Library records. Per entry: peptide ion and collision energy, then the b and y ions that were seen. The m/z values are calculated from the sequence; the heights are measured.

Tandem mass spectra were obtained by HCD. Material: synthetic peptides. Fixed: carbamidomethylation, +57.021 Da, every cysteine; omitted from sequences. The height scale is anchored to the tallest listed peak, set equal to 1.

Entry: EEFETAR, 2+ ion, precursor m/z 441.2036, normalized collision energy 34
175.119 0.36 (y1); 246.156 0.25 (y2); 259.092 0.10 (b2); 312.161 0.05 (y5++); 347.204 1.00 (y3); 406.161 0.01 (b3); 476.246 0.84 (y4); 623.315 0.88 (y5); 752.357 0.07 (y6)

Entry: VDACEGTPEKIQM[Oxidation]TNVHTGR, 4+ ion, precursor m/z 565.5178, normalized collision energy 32
175.119 0.02 (y1); 215.103 0.65 (b2); 232.140 0.07 (y2); 235.627 0.06 (y4++); 285.161 0.10 (y5++); 286.140 0.12 (b3); 333.188 0.15 (y3); 342.183 0.02 (y6++); 392.707 0.03 (y7++); 434.231 0.03 (y11+++);
446.170 0.02 (b4); 466.224 0.05 (y8++); 470.247 0.31 (y4); 509.596 0.42 (y13+++); 530.254 0.04 (y9++); 543.279 0.06 (y14+++); 562.286 0.08 (y15+++); 569.315 0.11 (y5); 575.213 0.02 (b5); 586.796 0.06 (y10++);
605.300 0.11 (y16+++); 650.843 0.14 (y11++); 658.644 0.21 (y17+++); 676.644 0.05 (b18+++); 682.323 0.10 (y18+++); 683.358 0.11 (y6); 715.364 0.10 (y12++); 720.665 0.09 (y19+++); 763.891 1.00 (y13++); 784.406 0.14 (y7);
814.415 0.12 (y14++); 842.925 0.38 (y15++); 907.447 0.29 (y16++); 931.441 0.08 (y8); 987.462 0.05 (y17++); 1059.500 0.09 (y9); 1172.584 0.04 (y10); 1300.679 0.01 (y11)

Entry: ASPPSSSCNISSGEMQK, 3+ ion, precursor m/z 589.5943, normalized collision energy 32
147.113 0.06 (y1); 159.076 0.15 (b2); 275.171 0.10 (y2); 406.212 0.11 (y3); 592.276 0.22 (y5); 679.308 0.31 (y6); 756.327 0.09 (y14++); 766.340 1.00 (y7); 804.853 0.29 (y15++); 879.424 0.07 (y8);
888.352 0.04 (b9)

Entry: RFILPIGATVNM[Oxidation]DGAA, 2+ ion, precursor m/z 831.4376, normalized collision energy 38
161.092 0.12 (y2); 218.114 0.02 (y3); 304.177 0.11 (b2); 333.140 0.08 (y4); 417.261 0.32 (b3); 434.774 0.04 (b8++); 480.176 0.15 (y5); 485.298 0.09 (b9++); 530.345 1.00 (b4); 594.219 0.11 (y6);
627.398 0.08 (b5); 665.371 0.04 (b12++); 740.482 0.41 (b6); 797.503 0.28 (b7); 868.540 0.34 (b8); 969.588 0.36 (b9); 1068.656 0.23 (b10); 1132.530 0.02 (y12); 1182.699 0.25 (b11); 1329.735 0.02 (b12)

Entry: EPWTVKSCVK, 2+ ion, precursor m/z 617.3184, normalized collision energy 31
147.113 0.37 (y1); 227.103 0.24 (b2); 246.181 0.13 (y2); 406.212 0.12 (y3); 411.231 0.14 (y7++); 413.182 0.02 (b3); 493.244 0.59 (y4); 504.271 0.50 (y8++); 514.230 0.02 (b4); 552.797 0.57 (y9++);
613.298 0.02 (b5); 621.339 1.00 (y5); 720.407 0.61 (y6); 821.455 0.72 (y7); 1007.534 0.44 (y8); 1087.524 0.02 (b9)

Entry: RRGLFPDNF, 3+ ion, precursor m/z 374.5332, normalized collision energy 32
157.108 0.01 (b2++); 166.086 0.23 (y1); 185.619 0.03 (b3++); 242.161 0.18 (b4++); 315.695 1.00 (b5++); 364.222 0.06 (b6++); 421.735 0.78 (b7++); 478.757 0.16 (b8++); 483.315 0.06 (b4); 630.383 0.03 (b5)

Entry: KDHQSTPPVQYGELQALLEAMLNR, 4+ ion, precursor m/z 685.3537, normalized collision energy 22
175.119 0.04 (y1); 267.147 0.04 (y4++); 289.162 0.24 (y2); 302.665 0.03 (y5++); 367.187 0.04 (y6++); 402.246 0.34 (y3); 423.729 0.22 (y7++); 446.220 0.03 (b8++); 480.271 0.06 (y8++); 489.900 0.02 (b13+++);
495.754 0.09 (b9++); 515.789 0.03 (y9++); 527.595 0.07 (b14+++); 533.286 0.49 (y4); 559.783 0.08 (b10++); 570.281 0.23 (b15+++); 579.819 0.02 (y10++); 593.960 0.58 (b16+++); 604.324 0.62 (y5); 631.655 0.39 (b17+++);
641.315 0.07 (b11++); 669.350 0.29 (b18+++); 669.826 0.03 (b12++); 697.326 0.06 (b6); 712.364 0.33 (b19+++); 733.366 0.85 (y6); 734.347 0.42 (b13++); 736.043 0.18 (b20+++); 779.723 0.03 (b21+++); 790.889 0.10 (b14++);
817.418 0.02 (b22+++); 846.450 0.51 (y7); 854.918 0.23 (b15++); 855.432 0.23 (b23+++); 874.954 0.02 (y15++); 890.437 1.00 (b16++); 891.432 0.48 (b8); 946.979 0.85 (b17++); 959.534 0.08 (y8); 1003.521 0.19 (b18++);
1030.571 0.07 (y9); 1068.042 0.11 (b19++); 1103.561 0.12 (b20++); 1169.081 0.06 (b21++)

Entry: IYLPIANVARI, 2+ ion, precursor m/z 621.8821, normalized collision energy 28
132.102 0.01 (y1); 277.155 1.00 (b2); 288.203 0.01 (y2); 322.198 0.01 (y6++); 359.240 0.03 (y3); 378.740 0.01 (y7++); 390.239 0.11 (b3); 427.266 0.66 (y8++); 458.309 0.02 (y4); 483.808 0.28 (y9++);
487.292 0.01 (b4); 556.335 0.01 (b10++); 565.340 0.01 (y10++); 572.352 0.05 (y5); 600.376 0.01 (b5); 643.389 0.15 (y6); 671.413 0.01 (b6); 756.473 0.06 (y7); 853.525 0.81 (y8); 884.524 0.01 (b8);
966.609 0.12 (y9); 1129.673 0.02 (y10)

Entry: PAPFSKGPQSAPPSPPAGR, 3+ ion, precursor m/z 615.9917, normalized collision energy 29
169.097 0.35 (b2); 175.119 0.04 (y1); 249.145 0.04 (y5++); 266.150 0.02 (b3); 341.188 0.07 (y7++); 389.714 1.00 (y8++); 400.230 0.02 (y4); 413.218 0.03 (b4); 425.233 0.02 (y9++); 497.283 0.10 (y5);
499.259 0.05 (b10++); 534.777 0.07 (b11++); 583.304 0.04 (b12++); 584.315 0.09 (y6); 681.368 0.30 (y7); 717.378 0.08 (y15++); 778.421 0.44 (y8); 790.913 0.05 (y16++); 839.439 0.63 (y17++); 874.958 0.08 (y18++);
936.490 0.02 (y10); 1068.547 0.14 (b11); 1218.623 0.04 (y13)

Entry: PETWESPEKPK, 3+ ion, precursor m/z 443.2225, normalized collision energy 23
147.113 0.01 (y1); 227.103 0.18 (b2); 244.166 0.08 (y2); 299.682 0.78 (y5++); 328.150 0.09 (b3); 343.198 0.49 (y6++); 372.261 0.05 (y3); 407.719 0.01 (y7++); 500.759 0.04 (y8++); 501.303 0.11 (y4);
514.230 0.22 (b4); 551.282 0.28 (y9++); 591.277 0.03 (b10++); 598.356 1.00 (y5); 615.804 0.17 (y10++); 643.272 0.57 (b5); 685.388 0.29 (y6); 730.304 0.12 (b6); 814.430 0.06 (y7); 956.400 0.02 (b8)

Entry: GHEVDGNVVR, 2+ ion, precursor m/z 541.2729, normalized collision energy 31
175.119 0.25 (y1); 195.088 1.00 (b2); 324.130 0.41 (b3); 423.199 0.14 (b4); 512.762 0.28 (y9++); 544.320 0.33 (y5); 659.347 0.38 (y6); 758.416 0.65 (y7); 887.458 0.96 (y8)

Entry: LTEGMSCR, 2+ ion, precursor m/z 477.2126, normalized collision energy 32
175.119 0.08 (y1); 215.139 0.20 (b2); 277.115 0.02 (y4++); 335.150 0.06 (y2); 420.671 0.01 (y7++); 422.182 0.23 (y3); 553.222 0.10 (y4); 610.244 0.76 (y5); 739.286 1.00 (y6); 840.334 0.50 (y7)